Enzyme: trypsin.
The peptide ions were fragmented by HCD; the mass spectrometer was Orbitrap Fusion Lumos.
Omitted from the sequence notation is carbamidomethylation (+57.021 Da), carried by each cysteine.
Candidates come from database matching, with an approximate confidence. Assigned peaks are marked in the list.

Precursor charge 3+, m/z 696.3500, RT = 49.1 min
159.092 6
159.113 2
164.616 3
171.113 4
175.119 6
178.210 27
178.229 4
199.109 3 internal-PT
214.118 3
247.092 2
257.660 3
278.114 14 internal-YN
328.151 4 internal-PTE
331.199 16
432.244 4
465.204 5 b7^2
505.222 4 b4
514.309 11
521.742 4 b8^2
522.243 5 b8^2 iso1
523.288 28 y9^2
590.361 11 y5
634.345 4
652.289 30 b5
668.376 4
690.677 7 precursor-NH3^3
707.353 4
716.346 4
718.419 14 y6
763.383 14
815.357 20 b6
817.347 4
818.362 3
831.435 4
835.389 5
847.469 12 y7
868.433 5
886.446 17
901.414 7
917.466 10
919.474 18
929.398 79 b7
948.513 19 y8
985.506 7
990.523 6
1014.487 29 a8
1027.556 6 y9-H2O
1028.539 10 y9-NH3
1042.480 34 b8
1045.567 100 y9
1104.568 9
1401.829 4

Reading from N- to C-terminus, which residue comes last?
It is lysine (K).

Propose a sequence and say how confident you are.
* RCSTFYNLPTEQSSLRK, probability 99%
Likely co-fragmented peptide: VAWKADGSAVNAGVETTTPSK, charge 3, m/z 697.02; its peaks: 171.113 (b2); 331.199 (y3); 432.244 (y4); 634.345 (y6); 763.383 (y7); 886.446 (b9); 919.474 (y9)